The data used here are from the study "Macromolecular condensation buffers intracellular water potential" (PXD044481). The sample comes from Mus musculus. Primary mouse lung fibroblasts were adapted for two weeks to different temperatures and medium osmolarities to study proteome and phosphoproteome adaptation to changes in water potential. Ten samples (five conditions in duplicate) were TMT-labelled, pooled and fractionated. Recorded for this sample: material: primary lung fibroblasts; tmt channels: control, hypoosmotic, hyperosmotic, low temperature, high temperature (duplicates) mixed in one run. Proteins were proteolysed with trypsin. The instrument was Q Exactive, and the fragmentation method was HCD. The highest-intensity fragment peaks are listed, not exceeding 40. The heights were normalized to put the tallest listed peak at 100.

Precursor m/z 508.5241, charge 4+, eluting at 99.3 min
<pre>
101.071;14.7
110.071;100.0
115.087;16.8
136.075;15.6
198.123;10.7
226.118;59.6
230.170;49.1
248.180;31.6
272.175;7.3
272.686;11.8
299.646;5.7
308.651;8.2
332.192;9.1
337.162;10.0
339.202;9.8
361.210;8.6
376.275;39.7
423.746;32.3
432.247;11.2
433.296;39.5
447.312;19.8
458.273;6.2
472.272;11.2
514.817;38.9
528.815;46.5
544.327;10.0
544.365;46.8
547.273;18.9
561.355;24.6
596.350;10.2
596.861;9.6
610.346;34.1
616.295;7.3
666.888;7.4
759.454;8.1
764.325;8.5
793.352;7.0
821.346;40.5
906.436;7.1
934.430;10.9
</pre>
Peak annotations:
y1: 376.275
y2: 447.312
y3: 544.365
y3^2: 272.686
y5: 759.454
b1: 361.210
b2: 432.247
b3: 547.273
b5: 764.325
b6: 821.346
b7: 934.430
y9-H2O^2: 596.861
a6: 793.352
a7: 906.436
int LPQ: 339.202
imm(Q): 101.071
tag ion: 230.170
Likeliest peptide: [TMT6plex]-MADC[Carbamidomethyl]GGLPQISQPAK[TMT6plex] (very strong)
Mods: a TMT 6/10/11-plex tag on the N-terminus, carbamidomethylation on C4 and a TMT 6/10/11-plex tag on K15
Theoretical neutral mass: 2030.0695 Da
Precursor mass error: -1.1 ppm
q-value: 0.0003
Species: Mus musculus
Order taken from the database: C4-G5, P8-I10, S11-Q12